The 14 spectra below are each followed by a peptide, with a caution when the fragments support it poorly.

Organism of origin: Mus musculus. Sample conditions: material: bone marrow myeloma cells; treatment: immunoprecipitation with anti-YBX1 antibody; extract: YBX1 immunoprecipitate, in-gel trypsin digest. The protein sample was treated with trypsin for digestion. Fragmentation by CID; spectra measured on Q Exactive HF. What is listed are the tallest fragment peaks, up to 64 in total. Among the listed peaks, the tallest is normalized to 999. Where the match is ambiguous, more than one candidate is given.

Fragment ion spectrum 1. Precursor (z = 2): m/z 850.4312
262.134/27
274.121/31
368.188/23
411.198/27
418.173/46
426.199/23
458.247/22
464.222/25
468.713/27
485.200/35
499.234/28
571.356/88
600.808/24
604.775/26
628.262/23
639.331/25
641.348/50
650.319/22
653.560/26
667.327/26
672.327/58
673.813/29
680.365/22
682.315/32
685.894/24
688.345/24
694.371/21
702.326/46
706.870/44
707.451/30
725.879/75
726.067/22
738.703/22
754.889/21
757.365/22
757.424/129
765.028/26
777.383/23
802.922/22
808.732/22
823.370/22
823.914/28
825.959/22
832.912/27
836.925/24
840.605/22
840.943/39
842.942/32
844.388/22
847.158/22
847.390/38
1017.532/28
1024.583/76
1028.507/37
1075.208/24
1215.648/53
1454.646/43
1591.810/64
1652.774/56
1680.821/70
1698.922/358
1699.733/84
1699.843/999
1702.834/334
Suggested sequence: IC[+57.0215]GSPC[+57.0215]PAVWPDVIK at M+1 - long shot or LC[+57.0215]GSPC[+57.0215]PAVWPDVIK at M+1 - long shot
Peaks accounted for, taking the likeliest candidate:
274.121 → b2
418.173 → b4
571.356 → y5
641.348 → y11^2
757.424 → y6
1024.583 → y9

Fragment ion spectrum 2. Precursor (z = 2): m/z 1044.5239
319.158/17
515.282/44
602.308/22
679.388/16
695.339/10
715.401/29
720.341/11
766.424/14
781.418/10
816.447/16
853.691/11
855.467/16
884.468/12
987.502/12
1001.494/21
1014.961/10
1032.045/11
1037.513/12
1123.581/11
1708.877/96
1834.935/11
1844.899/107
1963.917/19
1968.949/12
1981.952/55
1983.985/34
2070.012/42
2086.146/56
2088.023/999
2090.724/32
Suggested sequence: DKPTYDEIFYTLSPVN[+0.9840]GK - toss-up
Peaks accounted for:
319.158 → y3
515.282 → y5
602.308 → y6
715.401 → y7
816.447 → y8
1844.899 → y16
2088.023 → precursor

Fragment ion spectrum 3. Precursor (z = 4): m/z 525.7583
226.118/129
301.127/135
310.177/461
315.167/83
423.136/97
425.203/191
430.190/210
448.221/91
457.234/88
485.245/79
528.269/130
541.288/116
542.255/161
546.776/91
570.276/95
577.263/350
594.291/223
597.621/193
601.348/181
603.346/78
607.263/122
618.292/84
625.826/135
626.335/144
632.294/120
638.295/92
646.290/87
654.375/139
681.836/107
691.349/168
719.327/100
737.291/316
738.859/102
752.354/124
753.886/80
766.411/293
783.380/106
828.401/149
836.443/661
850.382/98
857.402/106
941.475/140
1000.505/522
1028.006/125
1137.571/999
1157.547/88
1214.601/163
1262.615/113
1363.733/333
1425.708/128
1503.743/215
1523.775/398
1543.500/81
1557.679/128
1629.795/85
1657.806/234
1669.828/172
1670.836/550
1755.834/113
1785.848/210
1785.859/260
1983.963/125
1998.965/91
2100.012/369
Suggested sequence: DKADFC[+57.0215]IIHYAGK[+57.0215]VDYK - likely
Peaks accounted for:
226.118 → b2-18
301.127 → internal HY
310.177 → y2
315.167 → b3
423.136 → internal DFC[+57.0215]
425.203 → y3
430.190 → b4
542.255 → b9-17^2
577.263 → b5
597.621 → b15^3
625.826 → y10^2
632.294 → b10^2
737.291 → b6
753.886 → y12-17^2
766.411 → y6
850.382 → b7
1000.505 → y8
1137.571 → y9
1363.733 → y11
1523.775 → y12
1657.806 → b14-18
1670.836 → y13
1785.859 → y14
2100.012 → precursor

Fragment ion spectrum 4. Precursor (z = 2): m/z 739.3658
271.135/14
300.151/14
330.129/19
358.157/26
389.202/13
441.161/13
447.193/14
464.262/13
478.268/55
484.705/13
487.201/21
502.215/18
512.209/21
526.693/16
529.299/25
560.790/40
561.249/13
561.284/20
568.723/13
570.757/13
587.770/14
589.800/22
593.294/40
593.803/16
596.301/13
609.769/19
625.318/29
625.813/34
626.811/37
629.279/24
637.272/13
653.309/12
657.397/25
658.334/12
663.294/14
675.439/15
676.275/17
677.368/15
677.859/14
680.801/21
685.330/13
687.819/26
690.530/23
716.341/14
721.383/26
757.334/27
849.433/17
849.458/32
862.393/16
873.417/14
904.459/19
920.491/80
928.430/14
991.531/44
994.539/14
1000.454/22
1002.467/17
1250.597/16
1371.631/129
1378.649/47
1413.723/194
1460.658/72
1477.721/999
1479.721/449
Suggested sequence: VEEEAAQKN[+0.9840]M[+15.9949]ALK - near certain
Peaks accounted for:
358.157 → b3
478.268 → y4
487.201 → b4
529.299 → y5-64
560.790 → y10^2
593.294 → y5
609.769 → b11^2
625.318 → y11^2
629.279 → b6
657.397 → y6-64
721.383 → y6
757.334 → b7
849.458 → y7
920.491 → y8
991.531 → y9
1000.454 → b9
1378.649 → y12
1477.721 → precursor

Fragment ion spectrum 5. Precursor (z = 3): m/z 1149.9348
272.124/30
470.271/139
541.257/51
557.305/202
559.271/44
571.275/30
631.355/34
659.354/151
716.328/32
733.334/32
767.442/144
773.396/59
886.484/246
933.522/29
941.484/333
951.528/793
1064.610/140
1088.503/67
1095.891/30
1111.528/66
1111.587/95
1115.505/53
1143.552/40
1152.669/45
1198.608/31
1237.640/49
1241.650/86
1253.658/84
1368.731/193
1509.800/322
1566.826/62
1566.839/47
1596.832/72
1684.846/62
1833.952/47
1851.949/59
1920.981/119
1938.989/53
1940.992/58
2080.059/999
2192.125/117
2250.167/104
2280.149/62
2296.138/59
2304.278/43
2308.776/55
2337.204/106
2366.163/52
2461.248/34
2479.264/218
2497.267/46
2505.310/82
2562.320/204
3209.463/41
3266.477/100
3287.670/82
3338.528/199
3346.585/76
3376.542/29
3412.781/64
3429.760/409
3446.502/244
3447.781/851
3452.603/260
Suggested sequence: QFIAAQNLGPASGLPTPTSSPSSSSLPSPLSPTPR - very likely
Peaks accounted for:
272.124 → internal SSP
470.271 → y4
557.305 → y5
559.271 → internal PSSSSL
571.275 → internal PTPTSS
631.355 → a6
659.354 → b6
767.442 → y7
773.396 → b7
886.484 → b8
933.522 → y9-18
941.484 → y19^2
951.528 → y9
1064.610 → y10
1111.587 → b11
1198.608 → b12
1237.640 → b13-18
1368.731 → b14
1509.800 → y15
1566.826 → b16
1596.832 → y16
1833.952 → b19-18
1851.949 → b19
1920.981 → b20-18
1938.989 → b20
2080.059 → y21
2192.125 → b23-18
2250.167 → y23
2280.149 → b24-17
2337.204 → y24
2366.163 → b25-18
2479.264 → b26-18
2497.267 → b26
2505.310 → y26
2562.320 → y27
3447.781 → precursor

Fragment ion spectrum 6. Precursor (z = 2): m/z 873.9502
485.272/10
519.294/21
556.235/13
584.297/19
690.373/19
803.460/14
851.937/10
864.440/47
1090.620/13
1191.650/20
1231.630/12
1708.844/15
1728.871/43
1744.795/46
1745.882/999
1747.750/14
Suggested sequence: PGSANETSSILVESVTR - very likely
Peaks accounted for:
556.235 → b6
690.373 → y6
803.460 → y7
1090.620 → y10
1191.650 → y11

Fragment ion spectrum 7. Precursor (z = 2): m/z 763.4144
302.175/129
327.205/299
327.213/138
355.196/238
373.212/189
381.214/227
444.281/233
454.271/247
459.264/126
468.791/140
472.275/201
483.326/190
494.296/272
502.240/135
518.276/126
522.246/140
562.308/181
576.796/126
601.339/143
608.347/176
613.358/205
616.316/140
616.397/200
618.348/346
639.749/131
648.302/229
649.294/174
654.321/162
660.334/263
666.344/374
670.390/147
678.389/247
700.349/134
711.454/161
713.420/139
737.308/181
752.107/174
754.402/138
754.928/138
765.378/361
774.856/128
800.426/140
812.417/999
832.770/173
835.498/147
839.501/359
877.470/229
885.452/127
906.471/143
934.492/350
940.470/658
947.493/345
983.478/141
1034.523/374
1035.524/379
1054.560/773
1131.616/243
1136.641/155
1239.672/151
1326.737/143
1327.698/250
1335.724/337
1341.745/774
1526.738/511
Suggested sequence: VVSSVLQFGN[+0.9840]ISFK - very likely
Peaks accounted for:
355.196 → b4-18
373.212 → b4
381.214 → y3
444.281 → a5
454.271 → b5-18
472.275 → b5
494.296 → y4
666.344 → y6
713.420 → b7
754.402 → precursor-18^2
1054.560 → y9
1327.698 → y12

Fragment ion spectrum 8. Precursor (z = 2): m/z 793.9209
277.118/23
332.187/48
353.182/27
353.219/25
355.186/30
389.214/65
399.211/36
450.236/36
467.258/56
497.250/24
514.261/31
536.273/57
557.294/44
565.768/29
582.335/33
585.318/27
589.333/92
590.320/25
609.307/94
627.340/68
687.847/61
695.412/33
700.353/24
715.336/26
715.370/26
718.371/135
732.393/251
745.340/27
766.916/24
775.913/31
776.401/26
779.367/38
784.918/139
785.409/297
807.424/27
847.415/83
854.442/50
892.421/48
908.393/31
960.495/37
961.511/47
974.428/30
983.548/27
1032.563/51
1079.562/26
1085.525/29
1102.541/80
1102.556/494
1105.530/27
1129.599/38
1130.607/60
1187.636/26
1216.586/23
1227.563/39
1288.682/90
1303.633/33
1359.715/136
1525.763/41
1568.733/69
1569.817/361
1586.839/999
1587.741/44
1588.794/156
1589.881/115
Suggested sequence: QVATGGIIDPVHSHR - near certain
Peaks accounted for:
399.211 → y3
514.261 → b6
536.273 → y4
557.294 → y10-17^2
585.318 → y11-18^2
627.340 → b7
715.370 → y6-17
732.393 → y6
784.918 → precursor-18^2
785.409 → precursor-17^2
847.415 → y7
960.495 → y8
1130.607 → y10
1187.636 → y11
1288.682 → y12
1359.715 → y13
1586.839 → precursor

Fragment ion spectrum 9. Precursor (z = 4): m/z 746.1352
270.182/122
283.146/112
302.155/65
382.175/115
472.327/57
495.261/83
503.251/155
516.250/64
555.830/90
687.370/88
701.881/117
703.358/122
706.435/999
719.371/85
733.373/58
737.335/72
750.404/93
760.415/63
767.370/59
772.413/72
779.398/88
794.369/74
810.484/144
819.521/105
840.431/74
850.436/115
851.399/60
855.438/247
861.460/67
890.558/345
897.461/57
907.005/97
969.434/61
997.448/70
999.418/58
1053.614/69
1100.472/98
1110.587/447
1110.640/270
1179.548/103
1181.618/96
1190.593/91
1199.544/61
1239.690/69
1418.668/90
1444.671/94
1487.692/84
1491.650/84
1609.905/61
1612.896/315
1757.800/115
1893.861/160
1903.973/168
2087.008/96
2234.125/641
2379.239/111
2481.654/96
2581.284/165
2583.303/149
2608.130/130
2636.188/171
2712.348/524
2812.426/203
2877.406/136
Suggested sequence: GIVMDSGDGVTHTVPIYEGYALPHAILR - near certain
Peaks accounted for:
270.182 → b3
472.327 → y4
503.251 → internal PIYE
516.250 → b5
555.830 → y10^2
701.881 → y12^2
706.435 → y6
819.521 → y7
890.558 → y8
907.005 → y16^2
1053.614 → y9
1110.640 → y10
1181.618 → y22-17^2
1239.690 → y11
1612.896 → y14
2379.239 → y22
2581.284 → b25
2712.348 → y25

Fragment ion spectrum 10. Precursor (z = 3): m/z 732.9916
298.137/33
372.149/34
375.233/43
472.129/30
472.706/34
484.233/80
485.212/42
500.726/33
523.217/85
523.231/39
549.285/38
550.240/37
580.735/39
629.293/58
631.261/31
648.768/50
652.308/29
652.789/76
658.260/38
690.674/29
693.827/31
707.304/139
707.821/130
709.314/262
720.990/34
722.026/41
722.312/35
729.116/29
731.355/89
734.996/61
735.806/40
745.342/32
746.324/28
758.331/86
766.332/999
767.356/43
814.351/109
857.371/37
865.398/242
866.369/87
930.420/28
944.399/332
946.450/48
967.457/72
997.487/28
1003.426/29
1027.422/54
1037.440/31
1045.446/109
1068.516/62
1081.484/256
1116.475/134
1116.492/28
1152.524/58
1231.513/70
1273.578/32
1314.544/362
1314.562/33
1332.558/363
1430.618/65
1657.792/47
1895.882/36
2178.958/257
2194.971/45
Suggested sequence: AGNEKEEGETADTVGC[+71.0371]C[+57.0215]SLR - very likely
Peaks accounted for:
372.149 → b4
375.233 → y3
472.706 → b9^2
523.231 → b10^2
550.240 → b11-17^2
629.293 → b6
658.260 → b13-17^2
707.304 → b14-18^2
709.314 → y5
735.806 → b15-18^2
758.331 → b7
766.332 → y6
865.398 → y7
944.399 → b9
1003.426 → b19-17^2
1027.422 → b10-18
1045.446 → b10
1081.484 → y9
1116.475 → b11
1152.524 → y10
1231.513 → b12
1314.544 → b13-18
1332.558 → b13

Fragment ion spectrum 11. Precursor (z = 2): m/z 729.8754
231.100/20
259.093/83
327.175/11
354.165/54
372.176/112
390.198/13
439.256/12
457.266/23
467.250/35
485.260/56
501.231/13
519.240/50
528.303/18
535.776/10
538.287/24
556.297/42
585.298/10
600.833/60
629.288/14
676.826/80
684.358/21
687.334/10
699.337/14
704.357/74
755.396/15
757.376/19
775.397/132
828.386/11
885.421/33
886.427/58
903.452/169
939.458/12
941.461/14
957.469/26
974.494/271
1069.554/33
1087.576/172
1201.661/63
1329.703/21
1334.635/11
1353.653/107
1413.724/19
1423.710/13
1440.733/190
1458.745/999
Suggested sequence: EEILAQAK[+57.0215]ENEK - likely
Peaks accounted for:
231.100 → a2
259.093 → b2
354.165 → b3-18
372.176 → b3
390.198 → y3
457.266 → a4
467.250 → b4-18
485.260 → b4
501.231 → y4-18
519.240 → y4
528.303 → a5
535.776 → y9-17^2
538.287 → b5-18
556.297 → b5
600.833 → y10^2
684.358 → b6
687.334 → y5-17
704.357 → y5
755.396 → b7
775.397 → y6
886.427 → y7-17
903.452 → y7
957.469 → y8-17
974.494 → y8
1069.554 → b9
1087.576 → y9
1329.703 → y11
1458.745 → precursor

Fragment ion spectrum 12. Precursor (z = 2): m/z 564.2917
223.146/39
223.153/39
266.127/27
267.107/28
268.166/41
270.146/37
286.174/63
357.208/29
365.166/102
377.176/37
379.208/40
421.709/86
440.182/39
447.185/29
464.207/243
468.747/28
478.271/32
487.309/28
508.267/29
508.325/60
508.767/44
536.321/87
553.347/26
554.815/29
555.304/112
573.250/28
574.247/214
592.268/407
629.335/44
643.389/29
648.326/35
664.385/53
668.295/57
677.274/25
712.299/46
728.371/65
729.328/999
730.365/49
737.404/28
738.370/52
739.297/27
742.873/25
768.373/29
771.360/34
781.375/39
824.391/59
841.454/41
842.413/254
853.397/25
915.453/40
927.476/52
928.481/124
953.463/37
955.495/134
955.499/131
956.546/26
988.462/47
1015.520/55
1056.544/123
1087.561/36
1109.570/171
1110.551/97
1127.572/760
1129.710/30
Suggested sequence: ATLLHQSSDR - near certain
Peaks accounted for:
266.127 → internal HQ
268.166 → b3-18
286.174 → b3
365.166 → y6^2
377.176 → y3
379.208 → internal LHQ
421.709 → y7^2
447.185 → y4-17
464.207 → y4
508.325 → a5
536.321 → b5
574.247 → y5-18
592.268 → y5
664.385 → b6
712.299 → y6-17
729.328 → y6
824.391 → y7-18
842.413 → y7
953.463 → b9
955.495 → y8
1056.544 → y9
1127.572 → precursor

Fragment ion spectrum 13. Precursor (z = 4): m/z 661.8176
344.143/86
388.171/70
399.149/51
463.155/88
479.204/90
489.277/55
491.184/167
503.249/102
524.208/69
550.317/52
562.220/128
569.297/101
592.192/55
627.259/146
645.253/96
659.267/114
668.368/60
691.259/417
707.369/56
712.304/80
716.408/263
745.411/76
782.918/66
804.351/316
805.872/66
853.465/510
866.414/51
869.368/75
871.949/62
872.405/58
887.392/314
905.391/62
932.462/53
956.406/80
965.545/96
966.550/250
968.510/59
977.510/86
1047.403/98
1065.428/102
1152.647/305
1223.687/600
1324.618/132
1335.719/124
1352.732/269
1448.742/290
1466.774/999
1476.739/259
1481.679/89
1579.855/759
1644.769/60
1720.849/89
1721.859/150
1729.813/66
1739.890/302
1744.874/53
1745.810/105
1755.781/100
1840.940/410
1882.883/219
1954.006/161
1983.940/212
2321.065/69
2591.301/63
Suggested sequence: VEDM[+15.9949]AELTC[+57.0215]LNEASVLHNLK[+57.0215]ER - toss-up or VEDM[+15.9949]AELTC[+57.0215]LNEASVLHNLKE[+57.0215]R - long shot
Peaks accounted for, taking the likeliest candidate:
344.143 → b3
489.277 → y3
491.184 → b4
562.220 → b5
627.259 → b6-64
691.259 → b6
716.408 → y5
804.351 → b7
853.465 → y6
887.392 → b8-18
905.391 → b8
966.550 → y7
968.510 → y16-18^2
977.510 → y16^2
1047.403 → b9-18
1065.428 → b9
1152.647 → y9
1223.687 → y10
1335.719 → y11-17
1352.732 → y11
1448.742 → y12-18
1466.774 → y12
1579.855 → y13
1721.859 → y14-18
1739.890 → y14
1840.940 → y15
1954.006 → y16

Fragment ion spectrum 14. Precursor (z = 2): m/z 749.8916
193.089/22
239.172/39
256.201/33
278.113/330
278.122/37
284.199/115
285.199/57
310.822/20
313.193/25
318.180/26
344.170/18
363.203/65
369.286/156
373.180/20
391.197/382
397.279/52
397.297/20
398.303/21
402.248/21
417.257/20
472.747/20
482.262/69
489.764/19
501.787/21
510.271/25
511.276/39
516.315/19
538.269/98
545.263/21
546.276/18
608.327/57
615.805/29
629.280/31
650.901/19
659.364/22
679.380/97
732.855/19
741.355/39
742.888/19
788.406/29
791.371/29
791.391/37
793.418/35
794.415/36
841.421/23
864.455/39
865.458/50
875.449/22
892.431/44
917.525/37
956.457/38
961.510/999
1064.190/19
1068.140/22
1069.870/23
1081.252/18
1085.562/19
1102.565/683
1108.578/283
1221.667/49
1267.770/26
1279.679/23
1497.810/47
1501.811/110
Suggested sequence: [+57.0215]-YGLFPANYVELR - likely
Peaks accounted for:
278.113 → b2
318.180 → internal GLF
363.203 → a3
391.197 → b3
472.747 → y8-17^2
510.271 → a4
516.315 → y4
538.269 → b4
546.276 → y9-17^2
679.380 → y5
793.418 → y6
864.455 → y7
961.510 → y8
1108.578 → y9
1221.667 → y10